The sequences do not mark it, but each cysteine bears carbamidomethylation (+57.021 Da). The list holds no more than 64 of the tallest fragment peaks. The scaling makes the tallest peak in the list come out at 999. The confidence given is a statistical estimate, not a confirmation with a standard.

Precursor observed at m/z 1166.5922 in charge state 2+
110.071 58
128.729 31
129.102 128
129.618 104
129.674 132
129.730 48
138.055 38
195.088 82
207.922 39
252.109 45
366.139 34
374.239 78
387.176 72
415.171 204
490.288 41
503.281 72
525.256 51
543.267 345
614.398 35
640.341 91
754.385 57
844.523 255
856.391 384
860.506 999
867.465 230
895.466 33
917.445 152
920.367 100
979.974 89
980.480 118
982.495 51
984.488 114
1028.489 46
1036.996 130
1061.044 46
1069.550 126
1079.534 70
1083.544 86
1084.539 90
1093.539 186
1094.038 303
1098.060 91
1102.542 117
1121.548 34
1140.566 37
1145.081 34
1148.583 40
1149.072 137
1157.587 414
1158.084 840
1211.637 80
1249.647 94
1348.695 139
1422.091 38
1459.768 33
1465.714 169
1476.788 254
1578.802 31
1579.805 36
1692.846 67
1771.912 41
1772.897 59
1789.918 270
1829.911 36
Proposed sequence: HGGYKPTDKHKTDLNHENLK - 99%
Modified residues: none
Molecular formula: C101H158N32O32
Error: -0.9 ppm
Backbone bonds with an ion: 17 of 19
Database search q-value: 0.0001
Protein: Creatine kinase M-type (CKM, P06732)
Organism: Homo sapiens
Neutral mass: 2331.170 Da
Stretches of unproven order: P6-D8
Fragment assignments:
mz,ion
374.239,y3
503.281,y4
640.341,y5
754.385,y6
867.465,y7
982.495,y8
1083.544,y9
1211.637,y10
1348.695,y11
1476.788,y12
1789.918,y15
895.466,y15++
1069.550,y18++
1098.060,y19++
195.088,b2
252.109,b3
415.171,b4
543.267,b5
856.391,b8
984.488,b9
1121.548,b10
1249.647,b11
1465.714,b13
1578.802,b14
1692.846,b15
1829.911,b16
979.974,b17++
1036.996,b18++
1093.539,b19++
129.102,y1-H2O
1459.768,y12-NH3
1771.912,y15-H2O
1772.897,y15-NH3
1061.044,y18-NH3++
525.256,b5-H2O
1028.489,b18-NH3++
1084.539,b19-H2O++
387.176,a4
1157.587,p-H2O++
1158.084,p-NH3++
110.071,H immonium
980.480,b17++ M+1
1094.038,b19++ M+1
1579.805,b14 M+1

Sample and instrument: In terms of species, the sample is from Homo sapiens. Recorded for this sample: material: right atrium biopsy; clinical group: mitral valve regurgitation; fraction: 2. The proteins were cleaved with trypsin. Run on Q Exactive, fragmented with HCD.